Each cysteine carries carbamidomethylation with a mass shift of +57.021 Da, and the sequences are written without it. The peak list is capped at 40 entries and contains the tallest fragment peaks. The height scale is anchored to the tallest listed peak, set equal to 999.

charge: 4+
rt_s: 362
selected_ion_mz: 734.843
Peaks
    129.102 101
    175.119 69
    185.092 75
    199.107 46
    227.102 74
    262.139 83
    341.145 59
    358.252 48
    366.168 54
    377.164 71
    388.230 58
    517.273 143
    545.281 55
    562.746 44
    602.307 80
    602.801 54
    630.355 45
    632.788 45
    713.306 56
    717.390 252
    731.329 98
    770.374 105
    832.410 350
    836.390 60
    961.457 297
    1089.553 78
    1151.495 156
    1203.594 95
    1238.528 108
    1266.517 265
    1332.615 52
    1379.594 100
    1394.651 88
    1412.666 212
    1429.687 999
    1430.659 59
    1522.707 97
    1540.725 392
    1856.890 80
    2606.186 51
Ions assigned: 175.119 y(1), 388.230 y(3), 517.273 y(4), 630.355 y(5), 717.390 y(6), 832.410 y(7), 961.457 y(8), 1089.553 y(9), 545.281 y(9)++, 1203.594 y(10), 602.307 y(10)++, 1429.687 y(12), 1856.890 y(16), 836.390 b(7), 1266.517 b(11), 1379.594 b(12), 1412.666 y(12)-NH3, 1540.725 y(13)-NH3, 770.374 y(13)-H2O++, 2606.186 y(22)-NH3, 185.092 a(2), 1238.528 a(11), 199.107 internal-PT, 227.102 internal-PE, 341.145 internal-PEN, 713.306 internal-PENKED
Hits:
1. DPTQHKEDEGEIQPENKEDSIENVR (prob. 99%)
PTMs: none | Molecular formula: C120H190N36O50 | Bond coverage: 14 of 24 | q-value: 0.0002 | Observed mass: 2935.343 Da

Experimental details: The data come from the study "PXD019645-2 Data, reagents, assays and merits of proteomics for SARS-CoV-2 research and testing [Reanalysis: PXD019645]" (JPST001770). Protease: trypsin. Instrument for these spectra: Orbitrap Fusion Lumos.